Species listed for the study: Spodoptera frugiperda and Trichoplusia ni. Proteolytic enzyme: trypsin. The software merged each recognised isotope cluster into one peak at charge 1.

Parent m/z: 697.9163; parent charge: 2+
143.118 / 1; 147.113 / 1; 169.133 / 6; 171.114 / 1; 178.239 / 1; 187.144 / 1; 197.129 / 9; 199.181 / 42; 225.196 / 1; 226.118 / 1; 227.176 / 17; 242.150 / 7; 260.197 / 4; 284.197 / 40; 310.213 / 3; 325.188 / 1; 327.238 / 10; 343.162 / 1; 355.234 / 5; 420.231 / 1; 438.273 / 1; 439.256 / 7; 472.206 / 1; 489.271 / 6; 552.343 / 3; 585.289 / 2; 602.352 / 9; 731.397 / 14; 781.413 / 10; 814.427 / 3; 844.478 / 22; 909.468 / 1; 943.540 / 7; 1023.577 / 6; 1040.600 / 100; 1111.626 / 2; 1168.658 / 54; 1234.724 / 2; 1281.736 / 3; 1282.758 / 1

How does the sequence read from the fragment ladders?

The precursor at m/z 697.9163 with charge 2+ has a neutral mass of 1393.818 Da.

y ladder from the C-terminus, baseline water + proton = 19.018:
y1 147.113: +128.095 = K
y2 260.197: +113.084 = L/I
y4 489.271: +229.074 = a mass that would fit D + N
y5 602.352: +113.081 = L/I
y6 731.397: +129.045 = E
y7 844.478: +113.081 = L/I
y8 943.540: +99.062 = V
y9 1040.600: +97.060 = P
y? 1168.658: +128.058 = a mass that would fit Q, or A + G
y? 1281.736: +113.078 = L/I
How far from the last y ion to MH+? 113.09 = L/I

b fragments, read from the N-terminus, starting with one proton (1.007):
b2 227.176: +226.169 = maybe L/I + L/I
b3 284.197: +57.021 = G
b4 355.234: +71.037 = A

From these steps alone: LLGAPVLEL<gap 229.074>LK. L is written for L/I.

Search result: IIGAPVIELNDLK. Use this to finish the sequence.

The gap of 229.074 is ND, calculated 229.070.
Peptide mass: 1393.818 Da (calculated).

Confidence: 99%
Annotated peaks: 143.118 = internal IG-CO | 147.113 = y1 | 169.133 = internal PV-CO | 171.114 = internal IG | 197.129 = internal PV | 199.181 = a2 | 226.118 = internal GAP | 227.176 = b2 | 242.150 = internal IGA | 260.197 = y2 | 284.197 = b3 | 310.213 = internal PVI | 325.188 = internal GAPV | 327.238 = a4 | 343.162 = internal LND | 355.234 = b4 | 439.256 = internal PVIE | 472.206 = internal ELND | 489.271 = y4 | 552.343 = internal PVIEL | 602.352 = y5 | 731.397 = y6 | 844.478 = y7 | 943.540 = y8 | 1023.577 = y9-NH3 | 1040.600 = y9 | 1168.658 = y11 | 1281.736 = y12